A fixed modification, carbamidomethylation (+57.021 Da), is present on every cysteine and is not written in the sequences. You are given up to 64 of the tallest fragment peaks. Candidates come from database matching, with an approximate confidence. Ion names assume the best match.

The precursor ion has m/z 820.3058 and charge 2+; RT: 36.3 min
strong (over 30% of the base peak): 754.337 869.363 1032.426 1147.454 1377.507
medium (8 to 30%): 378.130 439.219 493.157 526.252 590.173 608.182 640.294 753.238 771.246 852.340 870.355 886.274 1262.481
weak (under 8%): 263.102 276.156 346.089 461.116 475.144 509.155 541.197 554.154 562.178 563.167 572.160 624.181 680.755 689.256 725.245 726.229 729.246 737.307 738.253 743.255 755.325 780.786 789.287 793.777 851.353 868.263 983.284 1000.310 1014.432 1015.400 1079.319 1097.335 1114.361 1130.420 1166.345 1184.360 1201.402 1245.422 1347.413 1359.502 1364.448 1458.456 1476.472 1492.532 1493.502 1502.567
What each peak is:
  263.10 b2
  276.16 y2
  346.09 DDD internal
  378.13 b3
  439.22 y3
  461.12 DDDD internal
  475.14 b4-H2O
  493.16 b4
  509.16 DDDY internal
  526.25 y4
  590.17 b5-H2O
  608.18 b5
  640.29 y5
  689.26 y11++
  737.31 y6-NH3
  738.25 y12-NH3++
  743.26 a6
  753.24 b6-H2O
  754.34 y6
  771.25 b6
  851.35 y7-H2O
  852.34 y7-NH3
  868.26 b7-H2O
  869.36 y7
  886.27 b7
  983.28 b8-NH3
  1000.31 b8
  1015.40 y8-NH3
  1032.43 y8
  1097.34 b9-NH3
  1114.36 b9
  1130.42 y9-NH3
  1147.45 y9
  1184.36 b10-NH3
  1201.40 b10
  1262.48 y10
  1359.50 y11-H2O
  1364.45 b11
  1377.51 y11
  1476.47 b12-NH3
  1492.53 y12
  1493.50 b12
Matches:
1. FDDDDYDNNSYEK: 99%
Chemical formula: C69H90N16O31
Calculated monoisotopic mass: 1638.5958 Da
Precursor mass error: +0.8 ppm
Matched intensity: 89%
Bonds covered: 12 of 12
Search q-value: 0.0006
Protein match: Serine-repeat antigen protein 6 (SERA6, Q9TY96)
Residues: 566-578
Organism: Plasmodium falciparum

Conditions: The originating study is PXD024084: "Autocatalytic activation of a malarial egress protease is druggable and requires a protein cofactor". Sample origin: Plasmodium falciparum 3D7. The sample: material: schizonts (in human erythrocytes); extract: anti-HA immunoprecipitate, SDS-PAGE gel band; fraction: gel band C. Cleaved with trypsin. Spectra were recorded on Orbitrap Fusion Lumos using CID fragmentation.